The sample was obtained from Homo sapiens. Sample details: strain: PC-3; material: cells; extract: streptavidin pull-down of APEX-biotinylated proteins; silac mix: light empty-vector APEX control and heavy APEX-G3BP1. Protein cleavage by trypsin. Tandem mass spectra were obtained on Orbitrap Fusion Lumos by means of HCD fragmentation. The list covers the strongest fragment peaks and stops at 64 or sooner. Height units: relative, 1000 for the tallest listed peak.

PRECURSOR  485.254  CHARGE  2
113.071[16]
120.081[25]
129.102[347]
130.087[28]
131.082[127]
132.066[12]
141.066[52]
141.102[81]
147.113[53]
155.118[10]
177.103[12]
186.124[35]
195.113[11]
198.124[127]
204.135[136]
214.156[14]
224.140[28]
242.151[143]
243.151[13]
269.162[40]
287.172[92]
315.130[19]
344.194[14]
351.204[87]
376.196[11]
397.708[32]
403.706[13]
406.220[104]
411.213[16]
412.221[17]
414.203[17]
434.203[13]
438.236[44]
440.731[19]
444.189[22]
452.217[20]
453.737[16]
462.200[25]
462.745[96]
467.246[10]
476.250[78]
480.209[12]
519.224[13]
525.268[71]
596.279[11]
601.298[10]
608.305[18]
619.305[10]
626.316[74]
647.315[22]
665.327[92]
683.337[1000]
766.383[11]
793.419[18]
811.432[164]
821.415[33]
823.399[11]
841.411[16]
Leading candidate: [Carbamidomethyl]-TKGTSSFGK 85%
Backbone bonds with an ion: 8 of 8
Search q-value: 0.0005
Measured neutral mass: 968.493 Da
Order not shown by the fragments: none
Marked peaks: 147.113 [y1], 204.135 [y2], 351.204 [y3], 438.236 [y4], 525.268 [y5], 626.316 [y6], 683.337 [y7], 811.432 [y8], 406.220 [y8^2+], 287.172 [b2], 344.194 [b3], 619.305 [b6], 823.399 [b8], 129.102 [y1-H2O], 130.087 [y1-NH3], 186.124 [y2-H2O], 608.305 [y6-H2O], 665.327 [y7-H2O], 793.419 [y8-H2O], 397.708 [y8-NH3^2+], 269.162 [b2-H2O], 601.298 [b6-H2O], 131.082 [a1], 476.250 [precursor-H2O^2+], 120.081 [imm F]